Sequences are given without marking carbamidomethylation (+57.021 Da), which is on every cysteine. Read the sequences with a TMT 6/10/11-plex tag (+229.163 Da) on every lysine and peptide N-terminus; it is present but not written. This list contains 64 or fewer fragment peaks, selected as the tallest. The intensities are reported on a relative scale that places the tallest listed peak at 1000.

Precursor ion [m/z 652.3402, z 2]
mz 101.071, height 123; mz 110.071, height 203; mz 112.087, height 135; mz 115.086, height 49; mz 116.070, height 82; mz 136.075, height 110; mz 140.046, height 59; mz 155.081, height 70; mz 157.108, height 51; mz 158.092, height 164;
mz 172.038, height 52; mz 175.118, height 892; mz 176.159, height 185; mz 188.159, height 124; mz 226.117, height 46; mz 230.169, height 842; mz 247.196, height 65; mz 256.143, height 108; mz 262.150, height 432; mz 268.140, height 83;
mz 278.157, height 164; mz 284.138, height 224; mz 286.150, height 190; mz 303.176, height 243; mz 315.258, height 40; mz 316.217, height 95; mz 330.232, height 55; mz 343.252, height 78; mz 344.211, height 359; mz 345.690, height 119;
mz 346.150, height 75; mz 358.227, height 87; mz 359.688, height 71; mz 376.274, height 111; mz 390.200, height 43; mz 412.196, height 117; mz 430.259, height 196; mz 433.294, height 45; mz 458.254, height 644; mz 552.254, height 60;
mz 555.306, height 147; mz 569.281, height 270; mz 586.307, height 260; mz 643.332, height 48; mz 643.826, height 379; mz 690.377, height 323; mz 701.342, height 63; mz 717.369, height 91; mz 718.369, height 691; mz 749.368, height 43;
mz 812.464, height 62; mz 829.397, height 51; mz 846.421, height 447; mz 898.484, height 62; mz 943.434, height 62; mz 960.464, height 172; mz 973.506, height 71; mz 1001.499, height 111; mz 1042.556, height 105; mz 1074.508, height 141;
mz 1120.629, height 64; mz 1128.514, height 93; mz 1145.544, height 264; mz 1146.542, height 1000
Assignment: NNPYPWQR (99%)
Intensity explained: 64%
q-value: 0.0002
Protein: NADH dehydrogenase [ubiquinone] 1 alpha subcomplex subunit 4 (NEMVEDRAFT_v1g197216, A7RHJ0)
Protein positions: 46-53
Species: Nematostella vectensis
Observed mass: 1302.666 Da
Order not shown by the fragments: P5-W6
Labelled peaks:
101.071 → imm(Q)
112.087 → imm(R-NH3)
136.075 → imm(Y)
157.108 → y1-H2O
158.092 → y1-NH3
175.118 → y1
230.169 → cleaved tag
256.143 → int PW-CO
284.138 → int PW
286.150 → y2-NH3
303.176 → y2
316.217 → a1
344.211 → b1
412.196 → int PWQ
430.259 → a2
458.254 → b2
555.306 → b3
569.281 → y4-NH3
586.307 → y4
643.332 → precursor-H2O++
643.826 → precursor-NH3++
690.377 → a4
701.342 → b4-NH3
718.369 → b4
749.368 → y5
829.397 → y6-NH3
846.421 → y6
943.434 → y7-NH3
960.464 → y7
973.506 → a6
1001.499 → b6

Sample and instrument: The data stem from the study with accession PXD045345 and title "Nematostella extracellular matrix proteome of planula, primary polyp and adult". The sample under study is from Nematostella vectensis. Recorded for this sample: material: decellularized mesoglea (extracellular matrix). Proteins were subjected to digestion with trypsin. The data come from Q Exactive.